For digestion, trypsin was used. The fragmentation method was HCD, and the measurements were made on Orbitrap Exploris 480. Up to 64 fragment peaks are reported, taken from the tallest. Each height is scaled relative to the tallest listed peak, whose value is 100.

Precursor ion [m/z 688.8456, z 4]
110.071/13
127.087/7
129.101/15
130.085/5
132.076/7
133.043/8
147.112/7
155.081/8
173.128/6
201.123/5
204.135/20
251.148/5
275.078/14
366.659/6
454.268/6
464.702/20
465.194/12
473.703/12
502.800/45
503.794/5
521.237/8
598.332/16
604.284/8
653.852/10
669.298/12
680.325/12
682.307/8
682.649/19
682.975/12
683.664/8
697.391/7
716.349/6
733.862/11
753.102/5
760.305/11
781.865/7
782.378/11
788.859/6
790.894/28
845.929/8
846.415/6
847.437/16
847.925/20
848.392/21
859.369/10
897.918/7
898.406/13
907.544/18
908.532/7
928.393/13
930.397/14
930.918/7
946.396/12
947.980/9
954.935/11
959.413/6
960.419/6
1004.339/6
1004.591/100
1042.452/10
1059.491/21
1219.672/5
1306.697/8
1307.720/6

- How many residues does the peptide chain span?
  25 residues in total.

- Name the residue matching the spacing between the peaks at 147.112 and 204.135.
  gap=57.023; residue=glycine (G); residue mass=57.021

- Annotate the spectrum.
  110.071 Imm-H, 129.101 y1-H2O, 130.085 y1-NH3, 133.043 Imm-C(cam), 147.112 y1, 173.128 int SL-CO, 201.123 int SL, 204.135 y2, 275.078 int NC[Carbamidomethyl], 454.268 y9^2+, 464.702 b8-H2O^2+, 465.194 b8-NH3^2+, 473.703 b8^2+, 502.800 y10^2+, 521.237 b9-H2O^2+, 598.332 y6, 653.852 y13^2+, 697.391 y7, 733.862 y14^2+, 760.305 b6, 782.378 y15-NH3^2+, 790.894 y15^2+, 847.437 y16^2+, 859.369 b7, 907.544 y9, 928.393 b8-H2O, 946.396 b8, 1004.591 y10, 1042.452 b9-NH3, 1059.491 b9, 1219.672 y12, 1306.697 y13

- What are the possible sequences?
  #1 NNKNEC[Carbamidomethyl]VSLINC[Carbamidomethyl]SSQPPLVSHGIGK (confidence 99%)

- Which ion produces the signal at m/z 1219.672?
  It is y12 at m/z 1219.672: the last 12 residues (SQPPLVSHGIGK), charge 1+.

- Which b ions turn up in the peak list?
  b6, b7, b8 and b9.